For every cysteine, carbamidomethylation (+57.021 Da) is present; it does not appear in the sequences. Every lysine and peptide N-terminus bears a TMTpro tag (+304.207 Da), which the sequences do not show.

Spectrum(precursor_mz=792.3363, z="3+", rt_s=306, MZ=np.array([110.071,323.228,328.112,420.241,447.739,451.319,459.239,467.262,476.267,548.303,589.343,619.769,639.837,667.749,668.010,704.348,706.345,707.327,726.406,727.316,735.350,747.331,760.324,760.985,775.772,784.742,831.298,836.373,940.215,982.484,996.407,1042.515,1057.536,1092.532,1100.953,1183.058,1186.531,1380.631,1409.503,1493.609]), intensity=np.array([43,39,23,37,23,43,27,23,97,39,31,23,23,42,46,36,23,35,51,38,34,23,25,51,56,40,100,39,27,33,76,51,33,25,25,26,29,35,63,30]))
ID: N(deam)GASCSPDDGICECAPGFR
Estimated probability: 90%
Lower-ranked matches: none close
Modifications: deamidation on N1 | Formula: C89[13C]7H148N26[15N]2O36S3 | Theoretical neutral mass: 2373.9949 Da | Mass error: -3.3 ppm | Matched intensity: 26% | Species: Homo sapiens | Measured neutral mass: 2373.987 Da | Residues whose order the peaks leave open: G2-A3, S4-S6, P7-I11, C14-A15, P16-R19
Identified fragments:
| m/z | ion |
|---|---|
| 476.267 | y4 |
| 707.327 | y6 |
| 836.373 | y7 |
| 996.407 | y8 |
| 1493.609 | y13 |
| 420.241 | b1 |
| 548.303 | b3 |
| 459.239 | y4-NH3 |
| 328.112 | internal PDD |

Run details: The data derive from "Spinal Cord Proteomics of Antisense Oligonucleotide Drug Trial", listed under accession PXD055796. Source organism: Homo sapiens. Recorded for this sample: run type: fraction series; material: spinal cord tissue; extract: high-pH reversed-phase peptide fraction; fraction: 28. Digestion was done with trypsin. Instrument = Orbitrap Astral; fragmentation = HCD.